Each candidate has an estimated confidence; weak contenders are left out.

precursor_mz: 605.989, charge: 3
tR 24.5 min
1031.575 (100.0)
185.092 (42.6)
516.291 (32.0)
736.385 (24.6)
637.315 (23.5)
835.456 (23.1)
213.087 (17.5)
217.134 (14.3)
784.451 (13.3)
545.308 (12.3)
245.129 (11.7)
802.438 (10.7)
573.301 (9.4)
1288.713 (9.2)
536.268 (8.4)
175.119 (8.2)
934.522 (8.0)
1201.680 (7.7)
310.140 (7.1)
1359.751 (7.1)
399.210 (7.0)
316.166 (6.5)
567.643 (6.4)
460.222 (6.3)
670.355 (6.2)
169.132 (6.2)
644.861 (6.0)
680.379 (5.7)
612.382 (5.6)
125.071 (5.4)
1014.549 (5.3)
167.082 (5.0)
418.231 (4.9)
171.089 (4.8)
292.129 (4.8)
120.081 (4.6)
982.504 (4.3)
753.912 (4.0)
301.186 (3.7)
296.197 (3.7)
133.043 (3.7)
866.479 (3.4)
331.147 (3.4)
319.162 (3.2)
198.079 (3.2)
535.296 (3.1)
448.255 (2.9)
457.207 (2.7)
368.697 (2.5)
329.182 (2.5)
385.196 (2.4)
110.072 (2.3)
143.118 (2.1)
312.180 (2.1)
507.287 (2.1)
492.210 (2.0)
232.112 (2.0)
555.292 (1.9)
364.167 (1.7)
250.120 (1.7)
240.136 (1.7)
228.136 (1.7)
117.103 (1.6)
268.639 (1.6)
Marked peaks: 175.119 = y1 +R, 312.180 = y2 +H, 399.210 = y3 +S, 536.268 = y4 +H, 268.639 = y4 2+, 637.315 = y5 +T, 319.162 = y5 2+, 736.385 = y6 +V, 368.697 = y6 2+, 835.456 = y7 +V, 418.231 = y7 2+, 934.522 = y8 +V, 1031.575 = y9 +P, 516.291 = y9 2+, 1201.680 = y11 +GL, 1288.713 = y12 +S, 644.861 = y12 2+, 1359.751 = y13 +A, 680.379 = y13 2+, 753.912 = y14 2+ +F, 802.438 = y15 2+ +P, 535.296 = y15 3+, 567.643 = y16 3+ +P, 213.087 = b2 +DP, 310.140 = b3 +P, 457.207 = b4 +F, 1014.549 = y9-NH3, 507.287 = y9-H2O 2+, 292.129 = b3-H2O, 185.092 = a2, 217.134 = int(PF-CO), 245.129 = int(PF), 296.197 = int(PVV), 316.166 = int(PFA), 329.182 = int(ASGL), 460.222 = int(PFASG), 573.301 = int(PFASGL), 110.072 = Imm-H, 120.081 = Imm-F
ID: DPPFASGLPVVVTHSHR
Confidence: very strong
Lower-ranked matches: none found
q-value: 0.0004
Organism: Homo sapiens
Precursor neutral mass: 1814.945 Da

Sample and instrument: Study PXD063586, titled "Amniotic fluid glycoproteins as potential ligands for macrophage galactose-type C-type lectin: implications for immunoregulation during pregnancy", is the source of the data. Species sampled: Homo sapiens. The study tests whether human amniotic fluid glycoproteins bind the macrophage galactose-type C-type lectin (MGL, CLEC10A), a possible immunoregulatory route during pregnancy. Amniotic fluid proteins were isolated by MGL pull-down and by the GalNAc-binding lectins WFL and VVL, and identified by LC-MS/MS. MGL-isolated proteins were also separated by gel into fractions. The sample: material: amniotic fluid. Protease: trypsin. The instrument used was Orbitrap Exploris 480.